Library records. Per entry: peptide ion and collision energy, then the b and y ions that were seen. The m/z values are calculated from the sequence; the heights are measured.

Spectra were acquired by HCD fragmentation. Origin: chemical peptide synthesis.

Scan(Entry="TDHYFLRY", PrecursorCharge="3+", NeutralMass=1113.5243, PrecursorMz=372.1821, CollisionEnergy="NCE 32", mz=[182.08, 338.18, 354.14, 449.73, 451.27, 507.25, 598.33, 761.40], height=[16, 23, 10, 13, 46, 6, 100, 99], ann=["y1", "y2", "b3", "y6++", "y3", "y7++", "y4", "y5"])

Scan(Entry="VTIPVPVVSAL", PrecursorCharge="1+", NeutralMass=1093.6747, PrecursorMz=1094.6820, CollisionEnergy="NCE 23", mz=[314.21, 389.24, 411.26, 510.33, 585.36, 607.38, 684.43, 706.45, 781.48, 805.52, 892.55, 894.57, 963.59, 995.61], height=[1, 1, 2, 9, 95, 1, 1, 13, 100, 14, 6, 9, 9, 1], ann=["b3", "y4", "b4", "b5", "y6", "b6", "y7", "b7", "y8", "b8", "b9", "y9", "b10", "y10"])

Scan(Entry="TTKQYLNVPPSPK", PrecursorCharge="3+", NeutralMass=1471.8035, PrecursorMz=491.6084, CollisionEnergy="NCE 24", mz=[147.11, 203.10, 244.17, 263.16, 312.69, 331.20, 368.21, 425.23, 428.25, 474.76, 525.30, 571.81, 622.32, 624.37, 635.86, 686.39, 735.40, 738.41, 849.45, 948.51], height=[7, 4, 4, 25, 3, 3, 3, 13, 11, 10, 100, 2, 10, 9, 10, 2, 6, 15, 24, 4], ann=["y1", "b2", "y2", "y5++", "y6++", "y3", "b6++", "b7++", "y4", "b8++", "y5", "y10++", "b5", "y6", "y11++", "y12++", "b6", "y7", "b7", "b8"])

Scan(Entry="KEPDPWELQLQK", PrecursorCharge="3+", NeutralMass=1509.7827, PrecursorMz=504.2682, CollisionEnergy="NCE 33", mz=[147.11, 235.62, 258.14, 258.66, 275.17, 284.14, 315.20, 355.20, 377.18, 388.26, 441.70, 470.22, 516.31, 521.29, 562.27, 567.28, 618.82, 629.40, 753.36, 758.44, 882.40, 944.52, 995.48, 1041.57, 1123.54, 1236.63], height=[27, 1, 51, 1, 33, 38, 8, 25, 11, 59, 6, 99, 41, 7, 1, 76, 1, 100, 40, 96, 26, 8, 4, 1, 4, 1], ann=["y1", "b4++", "b2", "y4++", "y2", "b5++", "y5++", "b3", "b6++", "y3", "b7++", "b4", "y4", "y8++", "b9++", "b5", "b10++", "y5", "b6", "y6", "b7", "y7", "b8", "y8", "b9", "b10"])

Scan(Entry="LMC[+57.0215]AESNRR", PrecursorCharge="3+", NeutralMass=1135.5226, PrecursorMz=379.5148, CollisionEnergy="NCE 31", mz=[175.12, 223.14, 245.13, 266.65, 331.17, 331.22, 366.69, 445.26, 446.71, 512.23, 532.30, 661.34, 732.37, 892.41], height=[17, 1, 3, 15, 5, 1, 17, 1, 100, 75, 3, 3, 4, 1], ann=["y1", "y3++", "b2", "y4++", "y5++", "y2", "y6++", "y3", "y7++", "y8++", "y4", "y5", "y6", "y7"])

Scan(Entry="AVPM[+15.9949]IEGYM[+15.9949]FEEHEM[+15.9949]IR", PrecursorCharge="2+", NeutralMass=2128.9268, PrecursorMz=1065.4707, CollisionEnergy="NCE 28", mz=[175.12, 268.17, 288.20, 435.24, 564.28, 701.34, 830.38, 858.37, 959.43, 980.42, 1106.49, 1253.53, 1473.61, 1602.66, 1715.74], height=[1, 1, 1, 1, 1, 4, 2, 3, 1, 100, 4, 2, 6, 4, 2], ann=["y1", "b3", "y2", "y3", "y4", "y5", "y6", "y13++", "y7", "y15++", "y8", "y9", "y11", "y12", "y13"])

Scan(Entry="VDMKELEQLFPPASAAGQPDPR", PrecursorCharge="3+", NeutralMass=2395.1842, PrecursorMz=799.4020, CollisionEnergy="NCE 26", mz=[272.17, 484.25, 487.24, 543.78, 582.29, 655.83, 669.33, 740.37, 793.40, 811.41, 973.47, 1066.53, 1086.55, 1163.58, 1233.62], height=[31, 4, 7, 6, 100, 6, 6, 6, 6, 5, 8, 25, 17, 37, 38], ann=["y2", "y4", "b8++", "b9++", "y12++", "y13++", "y6", "y7", "b14++", "y8", "b8", "y11", "b9", "y12", "b10"])

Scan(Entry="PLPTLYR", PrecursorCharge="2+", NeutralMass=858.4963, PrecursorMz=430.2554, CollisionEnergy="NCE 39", mz=[175.12, 211.14, 325.19, 338.18, 409.24, 451.27, 552.31, 649.37, 762.45], height=[27, 13, 12, 8, 1, 17, 38, 100, 6], ann=["y1", "b2", "y5++", "y2", "b4", "y3", "y4", "y5", "y6"])

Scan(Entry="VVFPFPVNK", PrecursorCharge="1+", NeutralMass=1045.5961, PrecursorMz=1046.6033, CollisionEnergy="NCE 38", mz=[147.11, 199.14, 261.16, 346.21, 360.22, 443.27, 457.28, 604.35, 701.40], height=[5, 38, 100, 12, 18, 7, 92, 7, 11], ann=["y1", "b2", "y2", "b3", "y3", "b4", "y4", "y5", "y6"])

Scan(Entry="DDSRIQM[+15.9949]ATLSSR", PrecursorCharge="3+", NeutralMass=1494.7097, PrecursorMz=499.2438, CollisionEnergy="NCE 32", mz=[175.12, 231.06, 231.64, 237.60, 262.15, 282.16, 294.14, 318.09, 349.18, 358.17, 431.69, 455.23, 462.27, 467.21, 474.19, 517.73, 563.31, 587.28, 589.82, 633.34, 634.35, 690.85, 715.34, 781.39, 862.37, 909.45, 933.41, 1034.46], height=[17, 22, 3, 1, 8, 1, 2, 1, 71, 23, 29, 2, 100, 3, 25, 6, 95, 23, 7, 50, 52, 6, 40, 11, 12, 1, 8, 4], ann=["y1", "b2", "y4++", "b4++", "y2", "y5++", "b5++", "b3", "y3", "b6++", "b7++", "y8++", "y4", "b8++", "b4", "b9++", "y5", "b5", "y10++", "y11++", "y6", "y12++", "b6", "y7", "b7", "y8", "b8", "b9"])

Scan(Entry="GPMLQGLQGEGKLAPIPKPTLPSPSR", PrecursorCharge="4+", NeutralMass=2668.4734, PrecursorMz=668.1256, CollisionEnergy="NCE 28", mz=[155.08, 175.12, 286.12, 399.21, 427.74, 527.26, 540.31, 543.29, 553.67, 645.38, 655.35, 656.37, 658.38, 680.90, 690.87, 715.08, 737.44, 757.42, 757.77, 795.46, 795.94, 825.43, 839.14, 854.47, 923.03, 1079.62], height=[51, 6, 57, 27, 31, 24, 32, 42, 7, 45, 9, 10, 24, 16, 13, 94, 8, 15, 100, 78, 7, 14, 33, 79, 11, 9], ann=["b2", "y1", "b3", "b4", "y8++", "b5", "y10++", "y5", "y16+++", "y12++", "b13++", "y6", "y19+++", "y13++", "b14++", "y21+++", "y14++", "y7", "y22+++", "y23+++", "b16++", "b8", "y24+++", "y8", "y18++", "y10"])